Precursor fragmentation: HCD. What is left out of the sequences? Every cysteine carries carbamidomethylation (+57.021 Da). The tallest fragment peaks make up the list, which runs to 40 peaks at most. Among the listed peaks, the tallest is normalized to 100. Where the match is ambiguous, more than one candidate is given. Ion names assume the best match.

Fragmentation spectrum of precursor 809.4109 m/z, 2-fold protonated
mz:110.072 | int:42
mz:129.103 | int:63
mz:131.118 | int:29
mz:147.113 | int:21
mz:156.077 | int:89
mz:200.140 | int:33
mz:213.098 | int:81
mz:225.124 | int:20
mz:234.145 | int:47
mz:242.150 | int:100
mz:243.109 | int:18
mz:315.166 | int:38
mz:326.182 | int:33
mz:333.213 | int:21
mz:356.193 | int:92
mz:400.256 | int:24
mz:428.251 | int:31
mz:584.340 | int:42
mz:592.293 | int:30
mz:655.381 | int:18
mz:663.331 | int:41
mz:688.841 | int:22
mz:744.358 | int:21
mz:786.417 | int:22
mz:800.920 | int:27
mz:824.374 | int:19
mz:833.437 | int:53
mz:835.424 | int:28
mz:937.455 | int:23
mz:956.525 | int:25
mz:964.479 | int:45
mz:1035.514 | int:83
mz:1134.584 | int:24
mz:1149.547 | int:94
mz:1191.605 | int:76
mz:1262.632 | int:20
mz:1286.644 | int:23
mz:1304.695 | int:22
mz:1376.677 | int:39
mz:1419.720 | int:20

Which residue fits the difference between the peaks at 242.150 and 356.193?
Here the gap is 114.043, a match for asparagine (N) with its residue mass of 114.043.

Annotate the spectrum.
156.08  y1 +H
213.10  y2 +G
326.18  y3 +L
835.42  y8
1149.55  y11 +GEQ
1262.63  y12 +I
1376.68  y13 +N
688.84  y13++
242.15  b2 +IQ
356.19  b3 +N
744.36  y14-NH3++
225.12  b2-NH3
243.11  internal-QN
110.07  imm H

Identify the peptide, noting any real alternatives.
IQNIGEQGHMALLGH (prob. 99%)
Probably co-isolated: KADIGVAMGIAGSDVSK [z=2] - y1 147.11, b2 200.14, y2 234.15, b3 315.17, y3 333.21, b4 428.25, b6 584.34, y6 592.29, b7 655.38, y7 663.33, b8 786.42, y9 833.44, b10 956.53, y10 964.48, y11 1035.51, y12 1134.58, y13 1191.61, b14 1286.64, y14 1304.70, y15 1419.72